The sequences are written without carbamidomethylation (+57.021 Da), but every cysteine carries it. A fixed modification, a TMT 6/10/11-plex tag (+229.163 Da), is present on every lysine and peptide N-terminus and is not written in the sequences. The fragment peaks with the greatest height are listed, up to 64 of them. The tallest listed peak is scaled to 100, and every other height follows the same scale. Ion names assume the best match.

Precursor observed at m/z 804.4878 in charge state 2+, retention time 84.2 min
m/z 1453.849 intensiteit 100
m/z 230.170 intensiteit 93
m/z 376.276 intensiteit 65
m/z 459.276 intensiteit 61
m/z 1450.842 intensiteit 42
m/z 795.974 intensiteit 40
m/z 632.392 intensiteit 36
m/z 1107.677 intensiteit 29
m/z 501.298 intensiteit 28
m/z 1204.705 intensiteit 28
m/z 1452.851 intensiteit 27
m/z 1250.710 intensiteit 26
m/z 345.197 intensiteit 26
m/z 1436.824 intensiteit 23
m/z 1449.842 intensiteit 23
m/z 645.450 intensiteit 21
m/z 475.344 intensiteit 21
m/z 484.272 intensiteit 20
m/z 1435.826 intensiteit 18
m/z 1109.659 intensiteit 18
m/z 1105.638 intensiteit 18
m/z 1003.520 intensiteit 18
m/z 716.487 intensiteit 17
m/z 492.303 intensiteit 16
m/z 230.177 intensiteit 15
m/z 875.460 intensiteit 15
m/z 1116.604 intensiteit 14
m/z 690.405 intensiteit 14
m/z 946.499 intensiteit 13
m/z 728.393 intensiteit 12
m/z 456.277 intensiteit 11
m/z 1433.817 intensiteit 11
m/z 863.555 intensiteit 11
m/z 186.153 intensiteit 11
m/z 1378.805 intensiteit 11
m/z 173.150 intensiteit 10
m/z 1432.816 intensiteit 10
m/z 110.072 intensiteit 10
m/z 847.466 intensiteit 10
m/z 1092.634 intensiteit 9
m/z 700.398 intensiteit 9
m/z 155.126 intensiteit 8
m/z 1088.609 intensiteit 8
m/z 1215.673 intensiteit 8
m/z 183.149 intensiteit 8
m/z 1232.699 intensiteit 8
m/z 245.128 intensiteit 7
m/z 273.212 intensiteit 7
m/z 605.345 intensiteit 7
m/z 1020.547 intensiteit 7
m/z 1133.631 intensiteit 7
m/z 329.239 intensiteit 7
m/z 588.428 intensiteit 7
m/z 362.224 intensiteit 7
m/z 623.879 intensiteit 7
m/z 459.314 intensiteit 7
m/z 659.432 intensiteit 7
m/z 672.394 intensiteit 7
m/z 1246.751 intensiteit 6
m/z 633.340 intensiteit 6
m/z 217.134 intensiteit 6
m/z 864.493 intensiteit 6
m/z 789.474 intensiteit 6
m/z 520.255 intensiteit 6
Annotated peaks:
y1 376.276
y2 475.344
y3 588.428
y4 645.450
y5 716.487
y6 863.555
y8 1107.677
y9++ 632.392
b1 345.197
b2 501.298
b7 1020.547
b8 1133.631
b9 1232.699
y9-NH3 1246.751
y9-NH3++ 623.879
b2-NH3 484.272
b4-NH3 728.393
b5-NH3 875.460
b6-NH3 946.499
b7-NH3 1003.520
b8-NH3 1116.604
b9-NH3 1215.673
a8 1105.638
a9 1204.705
precursor-NH3++ 795.974
int. PFFAG 520.255
int. PFFAGL 633.340
whole tag 230.170
Proposed peptide: DRPFFAGLVK - 99%
PTMs: only the fixed ones | Elemental formula: C71[13C]8H124N16[15N]2O17 | Bond coverage: 8 of 9 | Observed mass: 1606.961 Da | Order not shown by the fragments: P3-F4

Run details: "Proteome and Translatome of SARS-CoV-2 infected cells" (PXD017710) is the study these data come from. The material is from Homo sapiens. Recorded for this sample: run type: fraction series; material: cells; fraction: 7. Proteins were digested with trypsin. These are HCD spectra acquired on Q Exactive HF.